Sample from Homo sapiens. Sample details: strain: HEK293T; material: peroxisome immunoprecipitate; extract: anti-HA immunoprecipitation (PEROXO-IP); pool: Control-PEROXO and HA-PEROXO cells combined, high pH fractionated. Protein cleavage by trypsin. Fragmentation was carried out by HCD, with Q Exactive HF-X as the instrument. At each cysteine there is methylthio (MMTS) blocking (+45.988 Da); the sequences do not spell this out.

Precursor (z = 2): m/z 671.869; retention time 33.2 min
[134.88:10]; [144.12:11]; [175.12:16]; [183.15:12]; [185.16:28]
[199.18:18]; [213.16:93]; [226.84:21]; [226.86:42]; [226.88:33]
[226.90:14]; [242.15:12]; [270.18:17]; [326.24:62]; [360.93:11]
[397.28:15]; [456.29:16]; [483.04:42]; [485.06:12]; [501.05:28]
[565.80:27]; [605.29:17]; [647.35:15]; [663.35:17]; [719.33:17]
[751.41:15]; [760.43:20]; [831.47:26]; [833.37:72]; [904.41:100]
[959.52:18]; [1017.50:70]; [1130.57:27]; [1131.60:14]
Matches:
* LVILANNCPALR (confidence 0.99)
Mods: only the fixed ones | Calculated mass: 1341.7261 Da | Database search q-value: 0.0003 | From protein: Large ribosomal subunit protein eL30 (RPL30, P62888) | Residues: 45-56 | Measured neutral mass: 1341.723 Da | Order not shown by the fragments: L1-V2, P9-L11
Explained peaks: 904.41 -> y8, 213.16 -> b2, 833.37 -> y7, 1017.50 -> y9, 326.24 -> b3, 185.16 -> a2, 565.80 -> y10++, 1130.57 -> y10, 719.33 -> y6, 605.29 -> y5, 663.35 -> parent-NH3++, 456.29 -> y4, 175.12 -> y1